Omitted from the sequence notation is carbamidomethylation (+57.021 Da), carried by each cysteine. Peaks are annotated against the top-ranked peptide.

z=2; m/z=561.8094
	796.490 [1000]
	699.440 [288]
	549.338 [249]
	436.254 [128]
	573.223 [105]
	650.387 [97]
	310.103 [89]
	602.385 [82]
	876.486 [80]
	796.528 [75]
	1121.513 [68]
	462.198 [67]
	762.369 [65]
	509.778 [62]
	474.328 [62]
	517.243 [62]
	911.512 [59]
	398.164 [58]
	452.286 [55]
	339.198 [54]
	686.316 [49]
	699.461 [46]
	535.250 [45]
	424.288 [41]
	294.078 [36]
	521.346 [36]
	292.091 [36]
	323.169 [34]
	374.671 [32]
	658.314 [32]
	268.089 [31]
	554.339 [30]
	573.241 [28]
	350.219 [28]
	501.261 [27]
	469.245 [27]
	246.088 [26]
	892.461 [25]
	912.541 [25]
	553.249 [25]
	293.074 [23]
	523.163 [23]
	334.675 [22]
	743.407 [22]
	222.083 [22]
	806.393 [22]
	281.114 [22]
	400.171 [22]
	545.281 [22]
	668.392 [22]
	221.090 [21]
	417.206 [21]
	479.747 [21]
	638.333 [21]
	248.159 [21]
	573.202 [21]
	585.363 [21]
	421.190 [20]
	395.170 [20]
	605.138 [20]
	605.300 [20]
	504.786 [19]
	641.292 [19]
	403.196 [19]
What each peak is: 248.159 y2 | 310.103 b3-NH3 | 323.169 internal PPQ | 339.198 internal PQL | 350.219 y6^2 | 436.254 internal PPQL | 452.286 internal PQLI | 474.328 y4 | 504.786 y9^2 | 535.250 internal PDPPQ | 549.338 internal PPQLI | 585.363 y5-NH3 | 602.385 y5 | 650.387 internal PPQLIT | 699.440 y6 | 762.369 b7 | 796.490 y7 | 911.512 y8
Candidate peptides:
  NPDPPQLITK [0.99]
Mods: none; Formula: C50H83N13O16; Calculated monoisotopic mass: 1121.6081 Da; Error: -3.4 ppm; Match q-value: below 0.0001; Order taken from the database: T9-K10

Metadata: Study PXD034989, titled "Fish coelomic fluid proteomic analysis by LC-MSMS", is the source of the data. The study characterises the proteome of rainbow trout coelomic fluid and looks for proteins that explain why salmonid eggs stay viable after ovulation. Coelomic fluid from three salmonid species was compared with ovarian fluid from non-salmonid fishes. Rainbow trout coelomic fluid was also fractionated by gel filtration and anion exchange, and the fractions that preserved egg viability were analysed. Proteolytic enzyme: trypsin. Acquired on timsTOF Pro.